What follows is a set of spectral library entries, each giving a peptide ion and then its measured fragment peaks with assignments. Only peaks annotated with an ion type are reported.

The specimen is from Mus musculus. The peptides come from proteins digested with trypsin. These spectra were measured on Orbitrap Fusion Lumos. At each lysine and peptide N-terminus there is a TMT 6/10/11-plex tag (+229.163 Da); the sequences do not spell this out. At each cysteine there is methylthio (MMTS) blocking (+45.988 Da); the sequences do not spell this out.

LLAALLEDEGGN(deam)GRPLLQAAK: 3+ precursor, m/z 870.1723
211.14	55	PL internal
230.17	698	whole tag
256.17	59	LAA internal
315.26	207	a1+
343.25	399	b1+
376.28	225	y1+
428.34	46	a2+
447.31	136	y2+
456.34	310	b2+
518.35	132	y3+
527.37	307	b3+
591.88	999	y9++
598.41	386	b4+
646.41	105	y4+
649.39	54	y10++
706.41	103	y12++
706.92	107	y12++ isotope
711.50	323	b5+
759.49	91	y5+
761.93	38	y13-H2O++
770.93	218	y13++
771.44	262	y13++ isotope
820.44	69	b14++
824.58	156	b6+
828.45	57	y14++
828.95	75	y14++ isotope
864.50	68	precursor-NH3+++
892.97	51	y15++
893.47	78	y15++ isotope
949.51	75	y16++
950.01	100	y16++ isotope
953.62	88	b7+
969.63	243	y7+
1041.57	67	y18++
1042.07	148	y18++ isotope
1068.65	160	b8+
1077.09	84	y19++
1077.59	168	y19++ isotope
1133.63	99	y20++
1134.13	193	y20++ isotope
1182.75	112	y9+
1197.69	81	b9+
1311.73	37	b11+
1426.76	156	b12+
Confidence: secure

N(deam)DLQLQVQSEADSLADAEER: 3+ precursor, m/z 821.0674
101.07	125	immonium Q
102.05	74	immonium E
175.12	189	y1+
217.08	71	SE internal
228.13	110	QV internal
230.17	371	whole tag
242.15	131	LQ internal
304.16	207	y2+
345.20	72	b1+
460.22	202	b2+
504.24	387	y4+
573.31	298	b3+
619.27	157	y5+
673.37	95	a4+
690.30	326	y6+
701.37	999	b4+
786.46	73	a5+
803.39	107	y7+
814.45	455	b5+
890.42	361	y8+
942.51	454	b6+
1005.45	261	y9+
1041.58	128	b7+
1076.48	309	y10+
1205.53	133	y11+
1292.56	265	y12+
1403.59	99	y13-NH3+
1420.62	78	y13+
Confidence: secure

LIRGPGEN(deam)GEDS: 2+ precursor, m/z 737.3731
102.05	13	immonium E
221.08	14	y2+
230.17	103	whole tag
302.10	20	GEN(deam) internal
315.26	25	a1+
343.25	50	b1+
417.12	16	N(deam)GED internal
456.34	29	b2+
476.79	123	b7++
534.30	999	b8++
562.82	15	b9++
595.41	49	b3-NH3+
612.44	28	b3+
627.34	62	b10++
652.43	70	b4-NH3+
669.46	13	b4+
684.85	268	b11++
728.37	64	precursor-H2O++
805.28	14	y8+
806.51	42	b6-NH3+
862.30	17	y9+
924.58	13	a7+
935.55	48	b7-NH3+
952.57	19	b7+
1018.40	18	y10+
1107.60	16	b9-NH3+
1131.49	30	y11+
Confidence: secure